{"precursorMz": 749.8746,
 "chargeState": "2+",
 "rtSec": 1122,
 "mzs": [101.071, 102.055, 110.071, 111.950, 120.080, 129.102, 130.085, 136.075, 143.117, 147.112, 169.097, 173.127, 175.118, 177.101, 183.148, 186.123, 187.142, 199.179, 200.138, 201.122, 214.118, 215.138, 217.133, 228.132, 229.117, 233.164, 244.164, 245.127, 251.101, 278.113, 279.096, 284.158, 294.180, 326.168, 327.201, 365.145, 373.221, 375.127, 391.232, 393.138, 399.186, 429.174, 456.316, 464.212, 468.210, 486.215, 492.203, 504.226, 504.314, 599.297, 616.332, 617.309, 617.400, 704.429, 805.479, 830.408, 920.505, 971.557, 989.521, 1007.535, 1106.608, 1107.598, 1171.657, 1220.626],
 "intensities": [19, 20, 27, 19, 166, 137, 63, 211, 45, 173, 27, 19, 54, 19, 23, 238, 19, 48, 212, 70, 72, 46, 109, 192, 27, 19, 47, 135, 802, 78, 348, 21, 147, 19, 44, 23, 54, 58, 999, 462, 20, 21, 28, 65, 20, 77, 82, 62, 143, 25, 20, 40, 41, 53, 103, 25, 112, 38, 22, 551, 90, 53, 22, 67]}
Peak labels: 147.112 y(1), 294.180 y(2), 391.232 y(3), 504.314 y(4), 617.400 y(5), 704.429 y(6), 805.479 y(7), 920.505 y(8), 1007.535 y(9), 1106.608 y(10), 279.096 b(2), 393.138 b(3), 492.203 b(4), 129.102 y(1)-H2O, 130.085 y(1)-NH3, 373.221 y(3)-H2O, 989.521 y(9)-H2O, 375.127 b(3)-H2O, 251.101 a(2), 365.145 a(3), 464.212 a(4), 173.127 int(SL-CO), 186.123 int(NV-CO), 201.122 int(SL), 214.118 int(NV), 217.133 int(PF-CO), 245.127 int(PF), 278.113 int(YN), 120.080 imm(F), 136.075 imm(Y)
Sequence: DYNVSDTSLLPFK
Assignment confidence: 99%
Molecular formula: C68H103N15O23 | Calculated monoisotopic mass: 1497.7351 Da | Explained intensity: 79% | Backbone bonds with an ion: 11 of 12 | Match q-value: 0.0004 | From protein: Myosin-I heavy chain (myoI, Q9U1M8) | Position in protein: 1628-1640 | Residues the ladder does not order: D1-Y2

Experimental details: Organisms in this study: Dictyostelium discoideum and Salmonella enterica subsp. enterica serovar Typhimurium str. 14028S. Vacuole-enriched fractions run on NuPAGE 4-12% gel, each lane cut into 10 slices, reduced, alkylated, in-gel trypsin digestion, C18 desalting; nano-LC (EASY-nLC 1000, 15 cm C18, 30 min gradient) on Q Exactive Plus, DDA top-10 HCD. Conditions of this sample: fraction: gel slice 3. The sample was digested using trypsin. For these spectra the fragmentation method was HCD.